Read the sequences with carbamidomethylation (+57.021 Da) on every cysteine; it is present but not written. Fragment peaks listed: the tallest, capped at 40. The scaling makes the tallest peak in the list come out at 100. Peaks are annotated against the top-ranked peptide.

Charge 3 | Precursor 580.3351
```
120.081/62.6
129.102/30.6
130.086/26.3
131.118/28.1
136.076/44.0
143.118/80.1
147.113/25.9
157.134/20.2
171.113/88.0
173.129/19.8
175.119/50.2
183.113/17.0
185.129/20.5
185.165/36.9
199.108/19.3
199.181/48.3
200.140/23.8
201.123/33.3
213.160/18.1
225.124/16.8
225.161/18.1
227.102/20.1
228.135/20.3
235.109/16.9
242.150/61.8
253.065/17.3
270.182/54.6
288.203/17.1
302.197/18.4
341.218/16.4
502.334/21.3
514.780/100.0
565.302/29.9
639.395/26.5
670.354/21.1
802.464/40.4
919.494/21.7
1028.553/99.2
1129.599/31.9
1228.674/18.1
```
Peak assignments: 514.780: y8++, 1028.553: y8, 171.113: b2, 143.118: a2, 242.150: int LQ, 270.182: b3, 175.119: y1, 136.076: Y immonium, 802.464: y6, 185.165: int IV-CO, 201.123: int VT, 1129.599: y9, 565.302: y9++, 639.395: y5, 200.140: int QV-CO, 502.334: y4, 670.354: y11-NH3++, 228.135: int QV, 227.102: int PE, 173.129: int VT-CO, 199.108: int TP, 213.160: int IV, 1228.674: y10, 288.203: y2, 183.113: int VT-H2O, 341.218: int VLQ
Leading candidate: GIVLQVTPEYHTILR
Confidence in the match: confident
Mods: none; Theoretical neutral mass: 1737.9778 Da; Mass error: +3.3 ppm; Intensity explained: 73%; Bonds covered: 10 of 14; Neutral mass: 1737.983 Da

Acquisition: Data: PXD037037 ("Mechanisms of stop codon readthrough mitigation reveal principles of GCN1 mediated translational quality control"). Species in the dataset: Caenorhabditis elegans and Homo sapiens. Proteolysis: trypsin. These are HCD spectra acquired on Q Exactive HF.